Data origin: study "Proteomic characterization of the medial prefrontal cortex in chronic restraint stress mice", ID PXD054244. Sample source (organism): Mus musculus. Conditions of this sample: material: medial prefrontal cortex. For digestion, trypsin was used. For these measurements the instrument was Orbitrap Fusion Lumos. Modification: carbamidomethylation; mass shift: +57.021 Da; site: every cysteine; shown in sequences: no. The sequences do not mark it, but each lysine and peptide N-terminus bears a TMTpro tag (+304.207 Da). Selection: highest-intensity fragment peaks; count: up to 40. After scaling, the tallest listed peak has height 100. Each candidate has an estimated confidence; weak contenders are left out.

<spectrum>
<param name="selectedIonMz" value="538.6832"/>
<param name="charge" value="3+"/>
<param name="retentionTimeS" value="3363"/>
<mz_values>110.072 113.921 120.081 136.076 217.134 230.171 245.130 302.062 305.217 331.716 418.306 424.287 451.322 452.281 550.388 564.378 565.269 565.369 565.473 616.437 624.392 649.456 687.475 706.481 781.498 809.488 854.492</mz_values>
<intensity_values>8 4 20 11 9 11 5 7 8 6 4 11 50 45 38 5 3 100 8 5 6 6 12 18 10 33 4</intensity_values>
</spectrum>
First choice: FIPFVGVVK (almost certain, 99%)
Mods: only the fixed ones; Calculated monoisotopic mass: 1613.0202 Da; Share of listed intensity explained: 79%; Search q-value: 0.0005; Residues whose order the peaks leave open: P3-F4
Peaks accounted for: imm F (120.081); internal PF-CO (217.134); internal PF (245.130); cleaved tag (305.217); a1 (424.287); y1 (451.322); b1 (452.281); y2 (550.388); b2 (565.369); y3 (649.456); y4 (706.481); a4 (781.498); b4 (809.488)